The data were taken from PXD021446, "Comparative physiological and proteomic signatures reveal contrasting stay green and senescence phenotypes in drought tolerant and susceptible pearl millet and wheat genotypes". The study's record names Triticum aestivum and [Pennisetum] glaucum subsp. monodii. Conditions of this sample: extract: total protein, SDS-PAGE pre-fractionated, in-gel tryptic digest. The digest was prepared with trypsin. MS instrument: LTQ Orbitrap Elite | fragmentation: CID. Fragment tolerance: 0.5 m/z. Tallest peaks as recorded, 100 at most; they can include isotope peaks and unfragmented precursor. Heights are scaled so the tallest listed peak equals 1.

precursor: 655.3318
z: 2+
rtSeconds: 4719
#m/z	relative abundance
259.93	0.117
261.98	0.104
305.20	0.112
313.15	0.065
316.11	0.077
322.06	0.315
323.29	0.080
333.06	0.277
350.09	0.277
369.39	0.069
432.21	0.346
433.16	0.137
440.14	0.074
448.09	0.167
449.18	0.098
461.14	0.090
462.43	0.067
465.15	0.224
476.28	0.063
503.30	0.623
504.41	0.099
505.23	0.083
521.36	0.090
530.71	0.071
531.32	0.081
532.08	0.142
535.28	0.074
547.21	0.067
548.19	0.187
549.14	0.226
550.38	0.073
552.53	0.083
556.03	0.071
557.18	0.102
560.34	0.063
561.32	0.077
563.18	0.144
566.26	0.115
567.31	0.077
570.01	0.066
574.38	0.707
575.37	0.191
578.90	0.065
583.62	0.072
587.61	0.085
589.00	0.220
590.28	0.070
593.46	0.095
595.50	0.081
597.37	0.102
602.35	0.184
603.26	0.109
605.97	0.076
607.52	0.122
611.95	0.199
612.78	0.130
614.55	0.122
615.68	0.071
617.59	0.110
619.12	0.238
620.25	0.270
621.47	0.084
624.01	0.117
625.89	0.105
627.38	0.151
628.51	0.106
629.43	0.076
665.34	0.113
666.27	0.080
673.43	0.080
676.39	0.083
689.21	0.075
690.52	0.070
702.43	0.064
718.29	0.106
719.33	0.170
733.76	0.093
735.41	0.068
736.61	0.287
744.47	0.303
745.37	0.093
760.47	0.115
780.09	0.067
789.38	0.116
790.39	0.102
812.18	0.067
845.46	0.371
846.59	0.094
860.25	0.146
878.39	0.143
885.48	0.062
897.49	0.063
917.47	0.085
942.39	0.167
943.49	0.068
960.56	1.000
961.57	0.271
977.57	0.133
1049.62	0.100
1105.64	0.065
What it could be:
  WYDTVAAAVASR (high, 98%)
Modifications: none; Monoisotopic mass: 1308.6463 Da; Matched intensity: 43%; Observed mass: 1308.649 Da; Order not fixed by the main ion series: W1-Y2, V9-R12
Assignments:
y10	960.56
y6	574.38
y5	503.30
y9	845.46
y4	432.21
a2	322.06
y8	744.47
b2	350.09
y10 M+1	961.57
b3	465.15
y6 M+1	575.37
b4-H2O	548.19
y7-H2O	627.38
b8	878.39
y4 M+1	433.16
b7-H2O	789.38
b4	566.26
b5	665.34
b6-H2O	718.29
y5 M+1	504.41
y9 M+1	846.59
y8 M+1	745.37
y3-NH3	316.11
y11-H2O	1105.64